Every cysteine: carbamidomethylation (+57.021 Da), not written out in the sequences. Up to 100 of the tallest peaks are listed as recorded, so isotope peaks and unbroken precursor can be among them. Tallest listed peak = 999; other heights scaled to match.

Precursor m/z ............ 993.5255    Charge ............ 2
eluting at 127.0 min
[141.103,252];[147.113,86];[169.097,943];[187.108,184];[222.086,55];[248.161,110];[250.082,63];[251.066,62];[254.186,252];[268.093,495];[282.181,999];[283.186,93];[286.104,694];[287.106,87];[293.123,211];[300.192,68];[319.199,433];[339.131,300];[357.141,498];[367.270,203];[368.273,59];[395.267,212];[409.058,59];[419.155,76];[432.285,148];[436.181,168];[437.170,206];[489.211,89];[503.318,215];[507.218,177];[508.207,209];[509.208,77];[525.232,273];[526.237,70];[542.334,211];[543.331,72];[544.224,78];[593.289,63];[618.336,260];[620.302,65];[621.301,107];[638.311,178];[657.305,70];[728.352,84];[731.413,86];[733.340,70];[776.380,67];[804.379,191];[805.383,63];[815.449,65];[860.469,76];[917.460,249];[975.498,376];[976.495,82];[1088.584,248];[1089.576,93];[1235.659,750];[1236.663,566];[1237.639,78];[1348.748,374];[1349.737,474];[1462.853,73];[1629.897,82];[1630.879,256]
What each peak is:
147.113	y1
248.161	y2
319.199	y3
432.285	y4
503.318	y5
618.336	y6
860.469	y8
975.498	y9
1088.584	y10
1235.659	y11
1348.748	y12
731.413	y13^2+
1629.897	y15
815.449	y15^2+
286.104	b2
357.141	b3
525.232	b5
638.311	b6
268.093	b2-H2O
339.131	b3-H2O
436.181	b4-H2O
437.170	b4-NH3
507.218	b5-H2O
508.207	b5-NH3
620.302	b6-H2O
141.103	internal-AP-CO
169.097	internal-AP
282.181	internal-PAI
395.267	internal-PAII
542.334	internal-PAIIF
283.186	internal-PAI iso1
287.106	b2 iso1
509.208	b5-NH3 iso1
526.237	b5 iso1
976.495	y9 iso1
1236.663	y11 iso1
Top hit: [+42.0106]-ENAPAIIFIDEIDAIATK [more likely than not, 70%]; anything else [less likely, 30%]
Neutral mass: 1985.036 Da

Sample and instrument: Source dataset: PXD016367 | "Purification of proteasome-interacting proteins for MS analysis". Sampled organism(s): Homo sapiens. Sample details: strain: HCT116; material: cells; genotype: PSMD6-EGFP-3xFLAG knock-in (homozygous); treatment: formaldehyde cross-linking 0.2%; extract: anti-FLAG pull-down, FLAG peptide elution. enzyme=trypsin. Instrument used: Q Exactive. Fragmentation used: HCD.